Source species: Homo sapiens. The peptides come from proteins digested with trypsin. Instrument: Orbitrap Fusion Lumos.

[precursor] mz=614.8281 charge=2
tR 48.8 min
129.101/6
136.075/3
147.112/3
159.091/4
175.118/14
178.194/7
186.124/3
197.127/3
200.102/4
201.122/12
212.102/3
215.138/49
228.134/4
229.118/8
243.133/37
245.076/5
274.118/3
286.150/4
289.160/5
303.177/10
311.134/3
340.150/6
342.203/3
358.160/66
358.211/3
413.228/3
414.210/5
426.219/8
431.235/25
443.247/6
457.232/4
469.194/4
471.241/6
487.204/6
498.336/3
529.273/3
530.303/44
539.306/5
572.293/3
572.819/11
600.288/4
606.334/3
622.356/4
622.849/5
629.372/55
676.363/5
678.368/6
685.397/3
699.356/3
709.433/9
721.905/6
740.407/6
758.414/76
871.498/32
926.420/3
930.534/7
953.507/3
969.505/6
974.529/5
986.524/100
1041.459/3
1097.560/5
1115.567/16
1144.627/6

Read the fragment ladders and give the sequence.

Neutral precursor mass: 1227.642 Da, from m/z 614.8281 at charge 2+.

y series read C-terminus first; origin at water plus a proton (19.018):
y1 175.118: +156.100 = R
y2 303.177: +128.059 = Q
y3 431.235: +128.058 = Q
y4 530.303: +99.068 = V
y5 629.372: +99.069 = V
y6 758.414: +129.042 = E
y7 871.498: +113.084 = L/I
y8 986.524: +115.026 = D
y9 1115.567: +129.043 = E
Difference between MH+ and the last y ion: 113.08 = L/I

From a start of one proton (1.007), the b ions read from the N-terminal end:
b2 243.133: +242.126 = tentatively E + L/I, or K + N, order unknown
b3 358.160: +115.027 = D
b4 471.241: +113.081 = L/I
b5 600.288: +129.047 = E
b6 699.356: +99.068 = V

The peptide that matches is LEDLEVVQQR, with a calculated mass of 1227.646 Da. The steps do not tell L from I, so the letters chosen there are not shown by the ladders.

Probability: 99%
Fragment annotation: {"175.118": "y1+", "201.122": "internal-DL-CO", "215.138": "a2+", "228.134": "internal-VQ", "229.118": "internal-DL", "243.133": "b2+", "245.076": "internal-ED", "286.150": "y2-NH3+", "303.177": "y2+", "340.150": "b3-H2O+", "342.203": "internal-LEV", "358.160": "b3+", "413.228": "y3-H2O+", "414.210": "y3-NH3+", "431.235": "y3+", "443.247": "a4+", "457.232": "internal-DLEV", "471.241": "b4+", "487.204": "internal-EDLE", "530.303": "y4+", "572.293": "a5+", "600.288": "b5+", "629.372": "y5+", "699.356": "b6+", "740.407": "y6-H2O+", "758.414": "y6+", "871.498": "y7+", "969.505": "y8-NH3+", "986.524": "y8+", "1097.560": "y9-H2O+", "1115.567": "y9+"}